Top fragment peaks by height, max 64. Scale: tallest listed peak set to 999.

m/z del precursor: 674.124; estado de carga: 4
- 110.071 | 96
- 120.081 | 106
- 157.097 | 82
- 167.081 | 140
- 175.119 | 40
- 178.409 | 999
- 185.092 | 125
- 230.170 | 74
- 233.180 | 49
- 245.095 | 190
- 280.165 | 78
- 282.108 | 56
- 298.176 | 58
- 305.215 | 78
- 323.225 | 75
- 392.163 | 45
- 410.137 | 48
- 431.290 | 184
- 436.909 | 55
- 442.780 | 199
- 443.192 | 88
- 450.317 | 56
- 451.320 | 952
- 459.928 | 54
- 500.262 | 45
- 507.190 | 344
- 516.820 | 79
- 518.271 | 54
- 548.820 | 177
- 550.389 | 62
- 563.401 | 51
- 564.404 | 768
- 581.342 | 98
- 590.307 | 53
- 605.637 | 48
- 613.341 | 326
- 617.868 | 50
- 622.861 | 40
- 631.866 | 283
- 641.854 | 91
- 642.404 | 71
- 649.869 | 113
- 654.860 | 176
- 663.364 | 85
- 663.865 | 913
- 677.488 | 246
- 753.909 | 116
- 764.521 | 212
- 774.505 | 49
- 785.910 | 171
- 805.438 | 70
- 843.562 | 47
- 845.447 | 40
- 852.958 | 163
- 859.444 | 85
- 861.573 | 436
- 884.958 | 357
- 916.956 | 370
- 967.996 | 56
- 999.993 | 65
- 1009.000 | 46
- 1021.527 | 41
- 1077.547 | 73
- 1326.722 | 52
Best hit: (+304.21)-M(+15.99)K(+304.21)PDETPM(+15.99)FDPSLLK(+304.21)
Match confidence: almost certain
Chemical formula: C102[13C]21H200N20[15N]6O35S2
Matched intensity: 64%
Protein match: Glucosamine 6-phosphate N-acetyltransferase (GNPNAT1, Q96EK6)
Species: Homo sapiens
Measured neutral mass: 2692.467 Da
Order not shown by the fragments: M1-K2, P3-D4, P7-M8
Fragment annotation: 120.081 -> Imm-F, 157.097 -> int(PS-CO), 167.081 -> int(PS-H2O), 185.092 -> int(PS), 245.095 -> int(PM(+15.99)), 280.165 -> int(PSL-H2O), 298.176 -> int(PSL), 305.215 -> cleaved tag, 392.163 -> int(PM(+15.99)F), 410.137 -> int(M(+15.99)FD), 431.290 -> y5^2, 442.780 -> b2^2, 451.320 -> y1, 507.190 -> int(PM(+15.99)FD), 548.820 -> b4^2, 564.404 -> y2, 613.341 -> b5^2, 654.860 -> b6-H2O^2, 663.865 -> b6^2, 677.488 -> y3, 764.521 -> y4, 785.910 -> b8^2, 843.562 -> y5-H2O, 859.444 -> b9^2, 861.573 -> y5, 916.956 -> b10^2, 999.993 -> b12-H2O^2, 1009.000 -> b12^2, 1326.722 -> b6

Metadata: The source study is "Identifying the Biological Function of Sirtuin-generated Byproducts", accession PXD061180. The sample under study is from Homo sapiens. Sample conditions: strain: HCT116; material: cell lysate; extract: soluble fraction after 48-58 °C heat gradient; multiplexed treatments: water control, O-acetyl-ADP-ribose, ADP-ribose, nicotinamide, NAD, AMP (1 mM each). Protein digestion was performed with trypsin. Instrument and fragmentation method: Orbitrap Fusion Lumos, HCD.